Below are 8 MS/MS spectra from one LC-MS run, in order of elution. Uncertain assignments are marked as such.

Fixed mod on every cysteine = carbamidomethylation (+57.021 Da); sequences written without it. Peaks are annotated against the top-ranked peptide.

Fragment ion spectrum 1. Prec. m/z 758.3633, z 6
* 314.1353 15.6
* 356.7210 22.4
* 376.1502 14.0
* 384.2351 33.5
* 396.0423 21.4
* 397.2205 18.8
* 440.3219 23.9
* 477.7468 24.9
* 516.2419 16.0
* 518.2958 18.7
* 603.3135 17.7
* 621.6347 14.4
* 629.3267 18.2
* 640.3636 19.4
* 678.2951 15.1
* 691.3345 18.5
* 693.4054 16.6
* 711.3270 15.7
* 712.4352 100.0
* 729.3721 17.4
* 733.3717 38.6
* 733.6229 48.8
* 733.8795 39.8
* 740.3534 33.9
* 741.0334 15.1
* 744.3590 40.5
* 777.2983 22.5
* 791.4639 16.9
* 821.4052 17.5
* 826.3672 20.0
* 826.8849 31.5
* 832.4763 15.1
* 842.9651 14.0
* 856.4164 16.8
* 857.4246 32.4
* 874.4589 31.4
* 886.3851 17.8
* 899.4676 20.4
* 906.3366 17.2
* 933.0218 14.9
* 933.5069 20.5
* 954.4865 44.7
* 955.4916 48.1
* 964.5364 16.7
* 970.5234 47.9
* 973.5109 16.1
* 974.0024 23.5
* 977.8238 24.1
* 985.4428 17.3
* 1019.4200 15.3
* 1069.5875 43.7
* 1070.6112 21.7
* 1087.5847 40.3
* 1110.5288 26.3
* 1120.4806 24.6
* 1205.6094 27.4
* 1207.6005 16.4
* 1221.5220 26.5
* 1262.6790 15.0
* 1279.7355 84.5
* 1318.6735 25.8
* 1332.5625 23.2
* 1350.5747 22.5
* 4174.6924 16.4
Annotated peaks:
- y6, 712.4352
- y6++, 356.7210
- y8, 970.5234
- y9, 1069.5875
- y11, 1279.7355
- y11++, 640.3636
- y16++, 973.5109
- y22+++, 899.4676
- y11-NH3, 1262.6790
- b3-H2O, 376.1502
- b6-H2O, 691.3345
Suggested sequence: TYETTLEKCCAAADPHECYAKVFDEFKPLVEEPQNLIK selected as M+1 60%

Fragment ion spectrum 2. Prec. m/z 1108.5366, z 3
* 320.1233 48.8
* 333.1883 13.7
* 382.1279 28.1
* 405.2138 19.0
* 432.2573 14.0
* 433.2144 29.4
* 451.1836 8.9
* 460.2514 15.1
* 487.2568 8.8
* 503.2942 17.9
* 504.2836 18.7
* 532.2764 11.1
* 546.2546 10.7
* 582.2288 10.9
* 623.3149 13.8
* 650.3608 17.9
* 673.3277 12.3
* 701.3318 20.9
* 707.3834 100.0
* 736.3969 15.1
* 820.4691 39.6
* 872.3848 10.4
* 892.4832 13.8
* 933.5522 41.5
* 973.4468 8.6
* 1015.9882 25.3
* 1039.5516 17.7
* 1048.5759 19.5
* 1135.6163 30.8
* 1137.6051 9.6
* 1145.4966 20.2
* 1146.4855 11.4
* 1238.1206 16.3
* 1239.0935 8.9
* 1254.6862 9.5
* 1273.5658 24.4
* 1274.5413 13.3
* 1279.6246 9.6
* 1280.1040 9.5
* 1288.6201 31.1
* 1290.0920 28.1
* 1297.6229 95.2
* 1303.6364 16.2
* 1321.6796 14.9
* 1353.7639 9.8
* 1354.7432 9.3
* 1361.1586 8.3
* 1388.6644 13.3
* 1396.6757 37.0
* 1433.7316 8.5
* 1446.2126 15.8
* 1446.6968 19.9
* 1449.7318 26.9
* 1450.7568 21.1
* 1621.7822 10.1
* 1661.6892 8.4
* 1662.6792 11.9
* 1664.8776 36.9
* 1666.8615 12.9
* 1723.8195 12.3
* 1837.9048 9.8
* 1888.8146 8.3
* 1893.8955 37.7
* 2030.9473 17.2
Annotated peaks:
- y5, 460.2514
- y6, 623.3149
- y7, 736.3969
- y9, 892.4832
- y10, 1039.5516
- y12, 1254.6862
- y13, 1353.7639
- y16, 1664.8776
- y23++, 1238.1206
- y24++, 1303.6364
- y25++, 1361.1586
- y26++, 1396.6757
- y27++, 1446.2126
- b3, 320.1233
- b4, 433.2144
- b5, 532.2764
- y14-H2O, 1450.7568
- a4, 405.2138
- a5, 504.2836
- internal KFGV, 432.2573
Suggested sequence: N[Deamidated]GFLVADMSSNFCSKPVDVSKFGVIYGGAQK 85%
Modified residues: deamidation on N1
Bonds covered: 14 of 30
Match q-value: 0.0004
Order not shown by the fragments: N1-F3, S9-K15, P16-D18, S20-K21, G23-V24, G27-K31

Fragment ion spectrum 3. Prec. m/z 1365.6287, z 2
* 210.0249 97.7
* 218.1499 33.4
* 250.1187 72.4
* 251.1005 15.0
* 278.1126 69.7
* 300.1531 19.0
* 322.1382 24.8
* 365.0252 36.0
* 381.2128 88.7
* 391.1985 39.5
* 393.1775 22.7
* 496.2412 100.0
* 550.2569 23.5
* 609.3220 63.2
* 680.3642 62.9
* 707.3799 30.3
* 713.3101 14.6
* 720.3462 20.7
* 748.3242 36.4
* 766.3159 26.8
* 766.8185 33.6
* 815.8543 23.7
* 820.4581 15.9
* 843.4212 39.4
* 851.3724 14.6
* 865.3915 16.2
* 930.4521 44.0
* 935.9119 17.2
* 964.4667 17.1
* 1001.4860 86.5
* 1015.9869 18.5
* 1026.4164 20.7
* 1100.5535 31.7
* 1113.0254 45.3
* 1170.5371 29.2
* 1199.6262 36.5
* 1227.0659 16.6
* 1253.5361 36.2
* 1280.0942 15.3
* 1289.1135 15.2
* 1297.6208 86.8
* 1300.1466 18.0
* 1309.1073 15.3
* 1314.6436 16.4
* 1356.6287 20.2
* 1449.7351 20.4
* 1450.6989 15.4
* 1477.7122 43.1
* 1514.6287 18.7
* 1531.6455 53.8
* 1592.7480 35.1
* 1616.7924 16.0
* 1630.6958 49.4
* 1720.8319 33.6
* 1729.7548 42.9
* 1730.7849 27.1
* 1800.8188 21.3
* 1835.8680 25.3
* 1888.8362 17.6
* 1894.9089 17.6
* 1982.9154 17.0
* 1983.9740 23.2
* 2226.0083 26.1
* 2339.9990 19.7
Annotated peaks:
- y2, 218.1499
- y3, 381.2128
- y4, 496.2412
- y5, 609.3220
- y6, 680.3642
- y7, 843.4212
- y8, 930.4521
- y9, 1001.4860
- y10, 1100.5535
- y11, 1199.6262
- y12, 1314.6436
- y13, 1477.7122
- y14, 1592.7480
- y15, 1720.8319
- y16, 1835.8680
- y17, 1982.9154
- y20++, 1113.0254
- y21++, 1170.5371
- y22++, 1227.0659
- b2, 278.1126
- b3, 391.1985
- b7, 748.3242
- b11, 1253.5361
- b13, 1531.6455
- b13++, 766.3159
- b14, 1630.6958
- b14++, 815.8543
- b15, 1729.7548
- b15++, 865.3915
- b16, 1800.8188
- y12-NH3, 1297.6208
- b13-NH3, 1514.6287
- b17-NH3++, 935.9119
- a2, 250.1187
- prec-H2O++, 1356.6287
- internal SY, 251.1005
- internal AID, 300.1531
- internal ASY, 322.1382
- internal ASYA, 393.1775
- b13++ M+1, 766.8185
Suggested sequence: NYIN[Deamidated]GGQFDKDYDVVASYAIDYAK 95%
Modified residues: deamidation on N4
Bonds covered: 19 of 23
Order not shown by the fragments: N1-Y2, G5-Q7, A23-K24

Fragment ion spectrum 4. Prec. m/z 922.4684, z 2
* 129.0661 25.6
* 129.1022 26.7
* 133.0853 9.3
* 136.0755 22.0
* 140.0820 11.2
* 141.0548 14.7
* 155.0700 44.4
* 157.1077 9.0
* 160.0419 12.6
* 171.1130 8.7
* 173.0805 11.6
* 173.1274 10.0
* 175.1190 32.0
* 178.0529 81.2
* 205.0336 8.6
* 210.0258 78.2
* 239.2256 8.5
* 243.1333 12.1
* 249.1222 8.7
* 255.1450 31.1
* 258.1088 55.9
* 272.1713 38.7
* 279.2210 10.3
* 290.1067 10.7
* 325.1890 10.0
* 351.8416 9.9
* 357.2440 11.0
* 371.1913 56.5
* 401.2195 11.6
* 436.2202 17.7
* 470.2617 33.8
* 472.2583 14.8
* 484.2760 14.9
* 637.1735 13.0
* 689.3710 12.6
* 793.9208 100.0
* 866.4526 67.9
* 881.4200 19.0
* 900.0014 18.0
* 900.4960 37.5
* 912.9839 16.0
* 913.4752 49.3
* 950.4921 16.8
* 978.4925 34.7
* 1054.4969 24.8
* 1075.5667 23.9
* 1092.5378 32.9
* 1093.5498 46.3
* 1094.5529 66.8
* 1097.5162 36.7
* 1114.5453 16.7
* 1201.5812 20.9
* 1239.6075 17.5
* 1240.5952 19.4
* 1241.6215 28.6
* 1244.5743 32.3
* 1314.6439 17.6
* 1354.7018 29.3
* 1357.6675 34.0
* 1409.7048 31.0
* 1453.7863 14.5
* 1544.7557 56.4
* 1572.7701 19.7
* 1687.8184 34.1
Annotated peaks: -
Suggested sequence: no reliable match

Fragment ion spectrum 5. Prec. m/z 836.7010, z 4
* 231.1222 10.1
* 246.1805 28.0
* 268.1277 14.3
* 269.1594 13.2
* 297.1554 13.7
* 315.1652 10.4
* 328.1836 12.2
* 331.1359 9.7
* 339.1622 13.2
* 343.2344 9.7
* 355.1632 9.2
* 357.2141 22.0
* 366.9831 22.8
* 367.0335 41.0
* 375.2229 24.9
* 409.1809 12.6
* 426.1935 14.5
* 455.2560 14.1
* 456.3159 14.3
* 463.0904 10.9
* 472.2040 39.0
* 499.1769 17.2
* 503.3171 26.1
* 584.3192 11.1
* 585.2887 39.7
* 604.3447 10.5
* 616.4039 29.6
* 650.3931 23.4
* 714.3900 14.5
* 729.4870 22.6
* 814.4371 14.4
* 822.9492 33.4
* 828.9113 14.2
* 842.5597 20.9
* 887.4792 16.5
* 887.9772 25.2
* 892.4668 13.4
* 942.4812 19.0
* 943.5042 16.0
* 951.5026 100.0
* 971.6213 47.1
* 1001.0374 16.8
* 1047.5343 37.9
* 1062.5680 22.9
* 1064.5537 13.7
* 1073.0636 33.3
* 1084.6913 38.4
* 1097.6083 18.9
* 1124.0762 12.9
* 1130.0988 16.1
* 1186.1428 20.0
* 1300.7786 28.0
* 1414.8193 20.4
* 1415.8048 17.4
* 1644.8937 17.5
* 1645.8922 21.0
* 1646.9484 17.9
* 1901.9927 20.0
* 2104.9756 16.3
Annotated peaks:
- y2, 246.1805
- y3, 375.2229
- y4, 503.3171
- y5, 616.4039
- y6, 729.4870
- y7, 842.5597
- y8, 971.6213
- y9, 1084.6913
- y11++, 650.3931
- y12, 1414.8193
- y14, 1644.8937
- y14++, 822.9492
- y15++, 887.4792
- y17, 1901.9927
- y17++, 951.5026
- y18++, 1001.0374
- y20++, 1073.0636
- y22++, 1186.1428
- y26+++, 943.5042
- y3-H2O, 357.2141
- y14-NH3++, 814.4371
- y20-NH3++, 1064.5537
- b4-H2O, 339.1622
- b5-H2O, 426.1935
- internal SVGA, 315.1652
- internal IKT, 343.2344
- internal IKTI, 456.3159
- internal PTSAD, 472.2040
- internal PTSADI, 585.2887
- y15++ M+1, 887.9772
- y14 M+1, 1645.8922
Suggested sequence: ASPTSADIKTILGSVGAETEDSQIELLLKEVK selected as M+1 99%
Modified residues: none
Bonds covered: 17 of 31
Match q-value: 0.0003
Order not shown by the fragments: A1-A6, D7-T10, G13-S14, G16-A17, T19-E20, S22-Q23, V31-K32

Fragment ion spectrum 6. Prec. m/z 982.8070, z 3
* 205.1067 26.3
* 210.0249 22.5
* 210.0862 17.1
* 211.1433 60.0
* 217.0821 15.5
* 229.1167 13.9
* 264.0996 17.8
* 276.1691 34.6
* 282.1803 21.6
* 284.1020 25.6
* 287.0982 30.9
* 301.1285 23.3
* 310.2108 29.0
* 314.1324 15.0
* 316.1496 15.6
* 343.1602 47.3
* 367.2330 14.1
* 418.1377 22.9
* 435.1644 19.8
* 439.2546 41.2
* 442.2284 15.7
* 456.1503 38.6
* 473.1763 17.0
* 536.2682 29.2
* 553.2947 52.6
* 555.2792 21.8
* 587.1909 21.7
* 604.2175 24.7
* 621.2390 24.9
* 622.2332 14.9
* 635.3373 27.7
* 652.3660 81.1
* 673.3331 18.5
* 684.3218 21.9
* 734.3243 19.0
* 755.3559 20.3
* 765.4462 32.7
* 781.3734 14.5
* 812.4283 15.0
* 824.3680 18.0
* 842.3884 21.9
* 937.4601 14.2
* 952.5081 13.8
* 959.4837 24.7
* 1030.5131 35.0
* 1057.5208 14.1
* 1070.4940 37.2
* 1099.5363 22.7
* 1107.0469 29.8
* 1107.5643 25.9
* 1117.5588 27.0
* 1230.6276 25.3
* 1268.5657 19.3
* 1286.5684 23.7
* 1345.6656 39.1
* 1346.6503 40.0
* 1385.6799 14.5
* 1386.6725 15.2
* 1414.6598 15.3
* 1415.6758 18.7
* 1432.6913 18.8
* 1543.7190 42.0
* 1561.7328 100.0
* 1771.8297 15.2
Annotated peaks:
- y2, 264.0996
- y4, 435.1644
- y5, 621.2390
- y6, 734.3243
- y12, 1385.6799
- b2, 276.1691
- b9, 959.4837
- b10, 1030.5131
- b11, 1117.5588
- b12, 1230.6276
- b13, 1345.6656
- b13++, 673.3331
- b14, 1432.6913
- b15, 1561.7328
- b15++, 781.3734
- b20++, 1057.5208
- b21++, 1107.0469
- y4-NH3, 418.1377
- y5-NH3, 604.2175
- b8-H2O, 812.4283
- b11-H2O, 1099.5363
- b14-H2O, 1414.6598
- b14-NH3, 1415.6758
- b15-H2O, 1543.7190
- internal PLA, 282.1803
- internal PLV, 310.2108
- internal SEP, 314.1324
- internal SLD, 316.1496
- internal VEN, 343.1602
- internal EPLV, 439.2546
- internal VENV, 442.2284
- internal PLVEN, 553.2947
- internal PLAGTD, 555.2792
- internal PLVENV, 652.3660
- y12 M+1, 1386.6725
Suggested sequence: FKPLAGTDEASLDSEPLVENVLWNGNM 99%
Modified residues: none
Bonds covered: 13 of 26
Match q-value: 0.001
Source protein: Coilin (COIL, Q8RWK8)
Order not shown by the fragments: F1-K2, P3-E9, P16-N20, N24-G25, N26-M27

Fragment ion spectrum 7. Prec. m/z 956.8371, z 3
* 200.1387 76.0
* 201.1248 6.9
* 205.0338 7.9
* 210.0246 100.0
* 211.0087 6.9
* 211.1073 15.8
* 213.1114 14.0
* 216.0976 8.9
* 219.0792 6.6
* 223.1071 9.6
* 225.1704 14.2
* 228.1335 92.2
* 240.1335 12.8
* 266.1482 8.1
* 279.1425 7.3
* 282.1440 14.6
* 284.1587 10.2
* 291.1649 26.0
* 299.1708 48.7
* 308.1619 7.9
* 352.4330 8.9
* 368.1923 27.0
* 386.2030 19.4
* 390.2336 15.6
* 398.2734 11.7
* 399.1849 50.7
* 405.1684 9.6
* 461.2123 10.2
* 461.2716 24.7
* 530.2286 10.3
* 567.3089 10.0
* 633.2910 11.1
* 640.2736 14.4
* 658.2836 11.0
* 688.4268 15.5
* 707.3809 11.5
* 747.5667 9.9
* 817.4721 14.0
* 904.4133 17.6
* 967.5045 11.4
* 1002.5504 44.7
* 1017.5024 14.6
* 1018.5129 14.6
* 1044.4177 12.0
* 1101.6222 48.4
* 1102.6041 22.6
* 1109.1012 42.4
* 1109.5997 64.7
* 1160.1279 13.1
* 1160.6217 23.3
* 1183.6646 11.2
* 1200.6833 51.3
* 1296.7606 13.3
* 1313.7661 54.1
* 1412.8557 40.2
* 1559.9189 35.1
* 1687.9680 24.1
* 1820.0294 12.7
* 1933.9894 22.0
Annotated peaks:
- y3, 291.1649
- y4, 390.2336
- y5, 461.2716
- y7, 688.4268
- y8, 817.4721
- y10, 1002.5504
- y11, 1101.6222
- y12, 1200.6833
- y13, 1313.7661
- y14, 1412.8557
- y15, 1559.9189
- y17, 1687.9680
- y22++, 1109.1012
- b2, 228.1335
- b3, 299.1708
- b4, 386.2030
- y12-NH3, 1183.6646
- y13-NH3, 1296.7606
- b2-NH3, 211.1073
- b3-NH3, 282.1440
- b4-H2O, 368.1923
- b6-NH3, 633.2910
- a2, 200.1387
- internal PSV-H2O, 266.1482
- internal PSV, 284.1587
- internal KVAV, 398.2734
- internal PSVD, 399.1849
- internal PSVDM, 530.2286
- y22++ M+1, 1109.5997
Suggested sequence: NLASYTPSVDMGAFVIVVNAEKVAVSGK selected as M+2 99%
Modified residues: none
Bonds covered: 16 of 27
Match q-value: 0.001
Source protein: Large ribosomal subunit protein uL13c (RPL13, Q9SYL9)
Order not shown by the fragments: N1-L2, Y5-T6, P7-M11, G12-A13, N19-A20, K22-V23, S26-K28

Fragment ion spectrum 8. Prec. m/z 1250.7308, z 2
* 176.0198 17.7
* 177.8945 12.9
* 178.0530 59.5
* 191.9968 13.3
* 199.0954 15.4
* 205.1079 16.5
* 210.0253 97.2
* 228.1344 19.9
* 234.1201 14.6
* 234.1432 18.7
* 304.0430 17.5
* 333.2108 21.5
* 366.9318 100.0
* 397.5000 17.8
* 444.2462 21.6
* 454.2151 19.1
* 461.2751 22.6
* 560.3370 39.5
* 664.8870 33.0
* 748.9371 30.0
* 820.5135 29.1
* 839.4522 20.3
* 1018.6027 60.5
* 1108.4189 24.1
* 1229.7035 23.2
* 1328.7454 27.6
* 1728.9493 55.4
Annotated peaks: -
Suggested sequence: none found

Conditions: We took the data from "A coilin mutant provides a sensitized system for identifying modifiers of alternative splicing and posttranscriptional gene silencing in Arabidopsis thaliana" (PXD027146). Sample from Arabidopsis thaliana. Recorded for this sample: strain: Col-0; material: seedlings; time: 2 weeks old. The digesting enzyme was trypsin. The fragmentation method was HCD, and the measurements were made on Q Exactive.